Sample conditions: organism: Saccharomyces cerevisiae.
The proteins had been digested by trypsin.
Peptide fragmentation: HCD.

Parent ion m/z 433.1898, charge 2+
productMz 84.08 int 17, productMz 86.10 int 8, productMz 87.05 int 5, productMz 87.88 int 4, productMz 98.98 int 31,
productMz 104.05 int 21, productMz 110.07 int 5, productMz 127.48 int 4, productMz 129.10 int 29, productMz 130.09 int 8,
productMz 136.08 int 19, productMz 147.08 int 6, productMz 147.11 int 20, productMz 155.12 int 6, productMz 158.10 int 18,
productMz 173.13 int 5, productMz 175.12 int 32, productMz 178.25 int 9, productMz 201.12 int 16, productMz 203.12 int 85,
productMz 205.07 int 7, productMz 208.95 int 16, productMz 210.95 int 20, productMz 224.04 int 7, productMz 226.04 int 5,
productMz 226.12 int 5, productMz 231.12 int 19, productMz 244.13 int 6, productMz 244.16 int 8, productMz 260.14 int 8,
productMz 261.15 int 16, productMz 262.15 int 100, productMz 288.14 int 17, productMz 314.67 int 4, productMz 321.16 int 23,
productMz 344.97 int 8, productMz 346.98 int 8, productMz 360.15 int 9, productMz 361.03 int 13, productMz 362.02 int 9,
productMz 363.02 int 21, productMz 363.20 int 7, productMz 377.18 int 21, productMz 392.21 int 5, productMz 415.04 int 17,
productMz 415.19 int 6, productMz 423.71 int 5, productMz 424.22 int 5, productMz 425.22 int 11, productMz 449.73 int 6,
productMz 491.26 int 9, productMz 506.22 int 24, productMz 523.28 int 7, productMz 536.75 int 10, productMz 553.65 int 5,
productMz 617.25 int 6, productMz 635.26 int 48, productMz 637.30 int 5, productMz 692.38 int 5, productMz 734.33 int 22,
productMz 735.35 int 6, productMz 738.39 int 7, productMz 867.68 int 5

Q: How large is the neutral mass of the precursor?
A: 864.365 Da, which is the difference m/z − 1.00728 multiplied by 2.

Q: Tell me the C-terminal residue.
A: R = arginine.

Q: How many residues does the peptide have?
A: The peptide is 7 residues long.

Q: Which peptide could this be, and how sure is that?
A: {"MVEEN[Deamidated]SR": "confident, 99%"}

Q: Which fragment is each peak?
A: {"104.05": "immonium M", "175.12": "y1", "203.12": "a2", "231.12": "b2", "262.15": "y2", "377.18": "y3", "506.22": "y4", "617.25": "y5-H2O", "635.26": "y5", "734.33": "y6"}

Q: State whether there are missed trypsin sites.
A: It has none.